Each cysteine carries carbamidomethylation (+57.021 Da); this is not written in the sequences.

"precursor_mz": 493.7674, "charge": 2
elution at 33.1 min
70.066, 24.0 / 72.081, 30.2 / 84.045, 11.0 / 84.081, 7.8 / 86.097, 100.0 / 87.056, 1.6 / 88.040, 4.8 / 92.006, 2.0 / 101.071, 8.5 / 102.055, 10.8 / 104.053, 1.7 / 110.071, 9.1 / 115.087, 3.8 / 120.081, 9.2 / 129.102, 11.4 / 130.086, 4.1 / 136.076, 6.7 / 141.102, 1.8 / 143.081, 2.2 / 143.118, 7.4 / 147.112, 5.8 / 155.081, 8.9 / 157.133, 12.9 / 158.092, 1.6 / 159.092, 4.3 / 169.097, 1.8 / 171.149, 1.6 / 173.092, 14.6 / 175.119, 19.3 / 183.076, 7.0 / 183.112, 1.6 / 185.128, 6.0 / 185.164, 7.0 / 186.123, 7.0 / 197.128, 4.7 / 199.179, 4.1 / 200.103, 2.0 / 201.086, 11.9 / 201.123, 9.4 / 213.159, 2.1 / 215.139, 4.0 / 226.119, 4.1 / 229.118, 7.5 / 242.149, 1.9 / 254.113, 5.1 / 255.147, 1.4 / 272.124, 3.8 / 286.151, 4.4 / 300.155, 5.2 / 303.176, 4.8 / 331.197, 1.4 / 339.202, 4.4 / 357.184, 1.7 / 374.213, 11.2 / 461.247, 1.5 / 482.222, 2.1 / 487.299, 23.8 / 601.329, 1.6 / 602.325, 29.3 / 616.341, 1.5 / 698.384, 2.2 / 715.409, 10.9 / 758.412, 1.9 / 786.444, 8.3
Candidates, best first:
1. EAALDLAQR: 99%
Molecular formula: C41H71N13O15 | Theoretical neutral mass: 985.5193 Da | Precursor mass error: +1.0 ppm | Bond coverage: 7 of 8 | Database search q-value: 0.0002 | Source protein: Proteasome subunit beta (PANT1444_LOCUS4347, A0A7S0E685) | Protein positions: 204-212 | Organism: Phaeocystis antarctica | Precursor neutral mass: 985.520 Da
Peak assignments:
mz,ion
84.045,imm(E-H2O)
86.097,imm(L/I)
88.040,imm(D)
101.071,imm(Q)
102.055,a1
115.087,int(AA-CO)
143.081,int(AA)
157.133,int(AL-CO)
158.092,y1-NH3
173.092,a2
175.119,y1
183.076,b2-H2O
185.128,int(AL)
200.103,int(AQ)
201.086,b2
201.123,int(LD-CO)
229.118,int(LD)
254.113,b3-H2O
272.124,b3
286.151,y2-NH3
300.155,int(ALD)
303.176,y2
357.184,y3-NH3
374.213,y3
482.222,b5-H2O
487.299,y4
602.325,y5
698.384,y6-NH3
715.409,y6
786.444,y7

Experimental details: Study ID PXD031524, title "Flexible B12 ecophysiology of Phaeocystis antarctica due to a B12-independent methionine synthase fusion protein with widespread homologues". Sampled organism(s): Phaeocystis antarctica. The protein sample was treated with trypsin for digestion. Data were collected on Q Exactive.